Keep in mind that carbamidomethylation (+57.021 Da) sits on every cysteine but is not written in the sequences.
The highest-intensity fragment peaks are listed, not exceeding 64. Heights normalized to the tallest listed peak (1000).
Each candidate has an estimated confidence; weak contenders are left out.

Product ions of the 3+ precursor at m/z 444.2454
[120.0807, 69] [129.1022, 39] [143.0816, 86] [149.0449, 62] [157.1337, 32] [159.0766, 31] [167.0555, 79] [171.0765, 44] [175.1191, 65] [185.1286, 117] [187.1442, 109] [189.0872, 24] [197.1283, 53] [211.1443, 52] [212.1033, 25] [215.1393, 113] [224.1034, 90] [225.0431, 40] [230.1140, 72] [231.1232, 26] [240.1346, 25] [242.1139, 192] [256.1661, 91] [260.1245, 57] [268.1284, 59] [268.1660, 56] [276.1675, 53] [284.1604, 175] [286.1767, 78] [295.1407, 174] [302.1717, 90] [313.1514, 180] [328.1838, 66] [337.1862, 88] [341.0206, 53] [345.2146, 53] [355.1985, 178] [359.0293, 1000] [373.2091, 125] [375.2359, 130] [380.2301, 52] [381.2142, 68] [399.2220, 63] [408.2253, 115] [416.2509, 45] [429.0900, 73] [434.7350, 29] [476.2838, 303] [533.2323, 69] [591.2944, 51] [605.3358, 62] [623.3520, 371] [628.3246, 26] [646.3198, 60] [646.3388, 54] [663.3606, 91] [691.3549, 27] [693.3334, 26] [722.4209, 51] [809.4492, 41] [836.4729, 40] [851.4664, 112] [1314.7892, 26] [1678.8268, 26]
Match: QKHQSVFTVTR - 0.99
Elemental formula: C58H95N19O17 | Bonds covered: 7 of 10 | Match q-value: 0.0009
Annotated peaks:
[120.0807, 69] [b2-H2O²⁺] [129.1022, 39] [n/a] [143.0816, 86] [n/a] [149.0449, 62] [n/a] [157.1337, 32] [n/a] [159.0766, 31] [n/a] [167.0555, 79] [n/a] [171.0765, 44] [n/a] [175.1191, 65] [y1] [185.1286, 117] [n/a] [187.1442, 109] [n/a] [189.0872, 24] [n/a] [197.1283, 53] [n/a] [211.1443, 52] [n/a] [212.1033, 25] [n/a] [215.1393, 113] [n/a] [224.1034, 90] [n/a] [225.0431, 40] [n/a] [230.1140, 72] [n/a] [231.1232, 26] [n/a] [240.1346, 25] [b2-NH3] [242.1139, 192] [n/a] [256.1661, 91] [n/a] [260.1245, 57] [n/a] [268.1284, 59] [n/a] [268.1660, 56] [n/a] [276.1675, 53] [y2] [284.1604, 175] [internal TVT-H2O] [286.1767, 78] [n/a] [295.1407, 174] [n/a] [302.1717, 90] [internal TVT] [313.1514, 180] [n/a] [328.1838, 66] [n/a] [337.1862, 88] [n/a] [341.0206, 53] [n/a] [345.2146, 53] [n/a] [355.1985, 178] [n/a] [359.0293, 1000] [n/a] [373.2091, 125] [n/a] [375.2359, 130] [y3] [380.2301, 52] [n/a] [381.2142, 68] [n/a] [399.2220, 63] [n/a] [408.2253, 115] [n/a] [416.2509, 45] [n/a] [429.0900, 73] [n/a] [434.7350, 29] [n/a] [476.2838, 303] [y4] [533.2323, 69] [n/a] [591.2944, 51] [n/a] [605.3358, 62] [y5-H2O] [623.3520, 371] [y5] [628.3246, 26] [n/a] [646.3198, 60] [n/a] [646.3388, 54] [n/a] [663.3606, 91] [n/a] [691.3549, 27] [b6-NH3] [693.3334, 26] [n/a] [722.4209, 51] [y6] [809.4492, 41] [y7] [836.4729, 40] [n/a] [851.4664, 112] [n/a] [1314.7892, 26] [n/a] [1678.8268, 26] [n/a]

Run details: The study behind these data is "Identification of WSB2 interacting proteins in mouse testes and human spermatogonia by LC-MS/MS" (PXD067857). Species in the dataset: Homo sapiens and Mus musculus. Cleaved with trypsin. MS used: Orbitrap Fusion Lumos. The software merged each recognised isotope cluster into one peak at charge 1.